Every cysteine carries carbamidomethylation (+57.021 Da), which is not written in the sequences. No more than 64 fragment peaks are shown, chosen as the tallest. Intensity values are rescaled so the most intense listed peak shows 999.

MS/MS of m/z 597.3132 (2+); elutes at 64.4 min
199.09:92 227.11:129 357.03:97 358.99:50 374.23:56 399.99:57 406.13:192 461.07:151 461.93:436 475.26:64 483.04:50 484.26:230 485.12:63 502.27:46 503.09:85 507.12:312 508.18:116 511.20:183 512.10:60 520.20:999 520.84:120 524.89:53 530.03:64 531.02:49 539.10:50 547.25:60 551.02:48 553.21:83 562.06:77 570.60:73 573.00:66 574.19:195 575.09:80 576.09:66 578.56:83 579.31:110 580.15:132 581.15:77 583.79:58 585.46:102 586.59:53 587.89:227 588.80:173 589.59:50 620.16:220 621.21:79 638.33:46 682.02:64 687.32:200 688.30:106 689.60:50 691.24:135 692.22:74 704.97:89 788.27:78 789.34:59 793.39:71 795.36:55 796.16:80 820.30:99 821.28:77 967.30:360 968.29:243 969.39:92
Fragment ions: 199.09 (a2), 227.11 (b2), 374.23 (b3), 406.13 (y3), 484.26 (y8²⁺), 503.09 (b4), 507.12 (y4), 508.18 (y4+i), 574.19 (b5), 575.09 (b5+i), 620.16 (y5), 621.21 (y5+i), 687.32 (b6), 688.30 (b6+i), 691.24 (y6), 692.22 (y6+i), 788.27 (b7), 820.30 (y7), 967.30 (y8), 968.29 (y8+i)
Plausible peptides: {"LLFEALTYSH": 0.99}
Modifications: none
Theoretical neutral mass: 1192.6128 Da
Backbone bonds with an ion: 6 of 9
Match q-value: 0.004

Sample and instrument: Untargeted LC-MS runs of samples labelled Opuntia (prickly pear cactus), in two groups coded E and EndoR that were acquired on different occasions. The enzyme used for digestion was trypsin. Which fragmentation method? CID. Fragments were measured at unit resolution, so match them within 0.5 m/z.